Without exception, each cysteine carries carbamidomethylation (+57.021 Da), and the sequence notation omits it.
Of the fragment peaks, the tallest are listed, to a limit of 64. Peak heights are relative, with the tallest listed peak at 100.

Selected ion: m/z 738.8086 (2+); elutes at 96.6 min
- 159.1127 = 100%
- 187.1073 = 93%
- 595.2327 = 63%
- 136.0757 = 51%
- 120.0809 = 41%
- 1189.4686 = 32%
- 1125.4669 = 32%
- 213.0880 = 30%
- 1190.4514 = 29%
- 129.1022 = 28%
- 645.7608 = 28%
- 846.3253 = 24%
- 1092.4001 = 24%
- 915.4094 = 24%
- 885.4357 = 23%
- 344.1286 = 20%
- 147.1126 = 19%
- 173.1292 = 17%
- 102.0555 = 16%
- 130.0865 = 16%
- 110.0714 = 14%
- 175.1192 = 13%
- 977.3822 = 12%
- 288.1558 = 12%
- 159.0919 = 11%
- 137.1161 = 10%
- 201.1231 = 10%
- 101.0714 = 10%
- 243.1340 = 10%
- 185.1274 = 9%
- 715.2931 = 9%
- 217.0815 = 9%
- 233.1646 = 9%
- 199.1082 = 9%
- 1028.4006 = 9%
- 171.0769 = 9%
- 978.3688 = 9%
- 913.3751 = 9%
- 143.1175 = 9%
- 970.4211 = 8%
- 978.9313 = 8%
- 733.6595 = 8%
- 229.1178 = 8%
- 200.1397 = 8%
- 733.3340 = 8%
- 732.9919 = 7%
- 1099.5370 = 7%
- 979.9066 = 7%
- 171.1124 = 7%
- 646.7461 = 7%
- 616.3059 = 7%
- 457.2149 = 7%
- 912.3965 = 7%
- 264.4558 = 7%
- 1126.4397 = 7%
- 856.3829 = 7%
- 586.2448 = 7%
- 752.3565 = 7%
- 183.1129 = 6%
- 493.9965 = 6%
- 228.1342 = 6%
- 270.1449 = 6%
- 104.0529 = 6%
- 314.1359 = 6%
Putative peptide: SVTPDMMEEM(ox)YK
Estimated confidence: near certain
Mods: oxidation on M10
Formula: C61H97N13O23S3
Mass error: +3.0 ppm
Explained intensity: 63%
Bond coverage: 9 of 11
Protein: Large ribosomal subunit protein uL18 (RPL5, P46777)
Residues: 230-241
What each peak is:
102.0555: imm E
104.0529: imm M
129.1022: y1-H2O
130.0865: y1-NH3
136.0757: imm Y
147.1126: y1
159.1127: a2
171.1124: internal TP-CO
173.1292: internal VT-CO
183.1129: internal VT-H2O
187.1073: b2
199.1082: internal TP
201.1231: internal VT
213.0880: internal PD
270.1449: b3-H2O
288.1558: b3
314.1359: internal TPD
344.1286: internal PDM
457.2149: y3
586.2448: y4
595.2327: y9²⁺
645.7608: y10²⁺
715.2931: y5
846.3253: y6
913.3751: y7-CH4SO
977.3822: y7
1028.4006: y8-CH4SO
1092.4001: y8
1189.4686: y9

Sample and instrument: Species: Homo sapiens. The sample: material: prostate tissue (FFPE radical prostatectomy); extract: whole cell protein extract, SAX fractionated; method: Super-SILAC spike-in reference, Q Exactive. Precursor fragmentation: HCD.